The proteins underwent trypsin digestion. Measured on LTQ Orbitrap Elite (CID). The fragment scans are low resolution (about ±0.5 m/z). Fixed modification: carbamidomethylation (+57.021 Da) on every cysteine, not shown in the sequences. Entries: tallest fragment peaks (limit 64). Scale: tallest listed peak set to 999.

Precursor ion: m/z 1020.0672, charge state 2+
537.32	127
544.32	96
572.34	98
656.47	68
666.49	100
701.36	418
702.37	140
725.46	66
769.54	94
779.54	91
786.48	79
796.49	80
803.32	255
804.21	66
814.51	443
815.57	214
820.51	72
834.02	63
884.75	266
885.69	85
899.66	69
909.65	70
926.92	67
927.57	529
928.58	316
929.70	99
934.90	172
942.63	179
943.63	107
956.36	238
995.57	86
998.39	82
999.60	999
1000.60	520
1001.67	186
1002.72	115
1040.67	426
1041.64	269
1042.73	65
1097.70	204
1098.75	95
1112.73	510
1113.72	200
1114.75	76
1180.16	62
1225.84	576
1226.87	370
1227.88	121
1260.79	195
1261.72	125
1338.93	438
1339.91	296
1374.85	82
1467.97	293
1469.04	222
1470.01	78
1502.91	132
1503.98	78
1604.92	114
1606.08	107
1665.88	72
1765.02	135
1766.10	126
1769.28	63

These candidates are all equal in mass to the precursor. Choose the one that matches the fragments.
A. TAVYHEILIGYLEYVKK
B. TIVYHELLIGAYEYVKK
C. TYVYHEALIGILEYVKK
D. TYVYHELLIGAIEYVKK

Best fit: A
Matches among the b and y ions: 22 for A, 5 for B, 7 for C and 7 for D.

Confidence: confident, 99%
Fragment matches:
999.60  y8
1225.84  y10
927.57  b8
1000.60  y8 isotope
1112.73  y9
814.51  b7
1338.93  y11
1040.67  b9
701.36  b6
1226.87  y10 isotope
928.58  b8 isotope
1339.91  y11 isotope
1467.97  y12
1041.64  b9 isotope
884.75  y14^2+
803.32  y13^2+
1469.04  y12 isotope
815.57  b7 isotope
1097.70  b10
1113.72  y9 isotope
1260.79  b11
942.63  y7
702.37  b6 isotope
1765.02  b15
1502.91  b13
537.32  y4
1766.10  b15 isotope
1261.72  b11 isotope
1604.92  y13
1606.08  y13 isotope
943.63  y7 isotope
666.49  y5
572.34  b5
544.32  a5
1098.75  b10 isotope
779.54  y6
796.49  b7-H2O
786.48  a7
1503.98  b13 isotope
1665.88  b14
909.65  b8-H2O
899.66  a8
725.46  y12-H2O^2+